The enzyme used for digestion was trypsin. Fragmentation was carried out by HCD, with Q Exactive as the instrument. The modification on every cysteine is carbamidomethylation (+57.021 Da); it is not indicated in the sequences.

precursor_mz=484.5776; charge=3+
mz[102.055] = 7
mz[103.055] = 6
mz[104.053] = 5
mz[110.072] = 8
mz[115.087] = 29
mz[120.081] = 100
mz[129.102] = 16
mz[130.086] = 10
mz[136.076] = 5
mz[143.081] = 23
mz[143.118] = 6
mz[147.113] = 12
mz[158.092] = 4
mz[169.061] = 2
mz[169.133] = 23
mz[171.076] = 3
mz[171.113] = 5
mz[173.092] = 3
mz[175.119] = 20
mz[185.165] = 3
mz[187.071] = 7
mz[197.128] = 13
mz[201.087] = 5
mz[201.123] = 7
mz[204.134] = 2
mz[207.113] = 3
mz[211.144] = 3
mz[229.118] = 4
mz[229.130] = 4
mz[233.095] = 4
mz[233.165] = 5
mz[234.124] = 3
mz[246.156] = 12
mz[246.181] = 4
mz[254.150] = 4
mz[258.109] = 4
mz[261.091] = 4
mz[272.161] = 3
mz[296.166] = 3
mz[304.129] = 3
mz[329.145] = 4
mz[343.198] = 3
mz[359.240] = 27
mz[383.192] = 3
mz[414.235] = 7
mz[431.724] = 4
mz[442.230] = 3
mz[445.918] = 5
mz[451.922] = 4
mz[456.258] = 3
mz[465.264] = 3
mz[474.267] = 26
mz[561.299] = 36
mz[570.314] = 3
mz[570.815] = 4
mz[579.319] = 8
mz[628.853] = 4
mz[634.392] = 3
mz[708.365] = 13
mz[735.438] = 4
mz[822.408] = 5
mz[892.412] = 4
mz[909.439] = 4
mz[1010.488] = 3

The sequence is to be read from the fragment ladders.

Precursor m/z 484.5776 at 3+ works out to 1450.711 Da neutral mass.

The y series goes from the C-terminus, and its starting value is water plus a proton (19.018):
y1 175.119: +156.101 = R
y2 246.156: +71.037 = A
y3 359.240: +113.084 = L/I
y4 474.267: +115.027 = D
y5 561.299: +87.032 = S
y6 708.365: +147.066 = F
y7 822.408: +114.043 = N
y8 909.439: +87.031 = S
y9 1010.488: +101.049 = T
Final y -> MH+: 441.23 = a stretch that the mass alone does not identify

In the b series, reading runs from the N-terminus and begins at a proton (1.007):
b2 143.081: +142.074 = possibly A + A
b? 329.145: +186.064 = maybe W, or A + D, or E + G; order not shown
b? 442.230: +113.085 = L/I

So far the sequence reads {142.074}{186.064}LTSNFSDLAR, with masses in place of the unread parts. Leu and Ile weigh the same, so both are written L.

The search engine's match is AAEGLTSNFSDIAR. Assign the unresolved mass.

Gap 142.074 -> AA (142.074)
Gap 186.064 -> EG (186.064)
The peptide's calculated mass is 1450.705 Da.

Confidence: 99%
Matched peaks:
- 102.055: immonium E
- 115.087: a2
- 120.081: immonium F
- 143.081: b2
- 143.118: int. GL-CO
- 158.092: y1-NH3
- 169.061: int. EG-H2O
- 171.113: int. GL
- 173.092: int. AE-CO
- 175.119: y1
- 187.071: int. EG
- 201.087: int. AE
- 201.123: int. DI-CO
- 229.118: int. DI
- 229.130: y2-NH3
- 246.156: y2
- 254.150: int. GLT-H2O
- 258.109: int. AEG
- 272.161: int. GLT
- 329.145: b4
- 359.240: y3
- 414.235: a5
- 442.230: b5
- 456.258: y4-H2O
- 474.267: y4
- 561.299: y5
- 708.365: y6
- 822.408: y7
- 892.412: y8-NH3
- 909.439: y8
- 1010.488: y9